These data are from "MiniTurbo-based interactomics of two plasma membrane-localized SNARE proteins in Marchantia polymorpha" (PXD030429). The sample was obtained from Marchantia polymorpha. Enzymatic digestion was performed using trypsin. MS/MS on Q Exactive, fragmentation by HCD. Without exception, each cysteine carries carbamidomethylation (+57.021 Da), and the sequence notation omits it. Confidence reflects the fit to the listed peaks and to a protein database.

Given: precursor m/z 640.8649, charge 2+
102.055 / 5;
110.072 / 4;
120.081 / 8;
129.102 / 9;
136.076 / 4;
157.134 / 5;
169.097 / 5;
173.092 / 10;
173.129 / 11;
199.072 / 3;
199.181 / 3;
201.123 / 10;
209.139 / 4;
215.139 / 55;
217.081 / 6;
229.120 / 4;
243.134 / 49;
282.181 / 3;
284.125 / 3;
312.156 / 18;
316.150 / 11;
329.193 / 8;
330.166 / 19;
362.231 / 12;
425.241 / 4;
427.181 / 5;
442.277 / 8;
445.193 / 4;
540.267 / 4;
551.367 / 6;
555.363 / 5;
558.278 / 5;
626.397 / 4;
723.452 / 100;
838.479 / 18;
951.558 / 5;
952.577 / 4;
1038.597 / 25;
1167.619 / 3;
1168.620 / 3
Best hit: IESLDPALLRPG
ID confidence: 0.99
Modifications: none; Backbone bonds with an ion: 9 of 11; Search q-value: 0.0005; From protein: AAA+ ATPase domain-containing protein (AXG93_1952s1040, A0A176WL91); Peptide ends: one end was not made by the enzyme
Fragment ions: 102.055 immonium E, 169.097 PA internal, 173.092 y2, 173.129 SL-CO internal, 199.072 ES-H2O internal, 201.123 SL internal, 215.139 a2, 217.081 ES internal, 229.120 LD internal, 243.134 b2, 282.181 PAL internal, 284.125 DPA internal, 312.156 b3-H2O, 316.150 SLD internal, 329.193 y3, 330.166 b3, 362.231 y7(2+), 425.241 b4-H2O, 442.277 y4, 445.193 ESLD internal, 540.267 b5-H2O, 551.367 PALLR internal, 555.363 y5, 558.278 b5, 626.397 y6, 723.452 y7, 838.479 y8, 951.558 y9, 1038.597 y10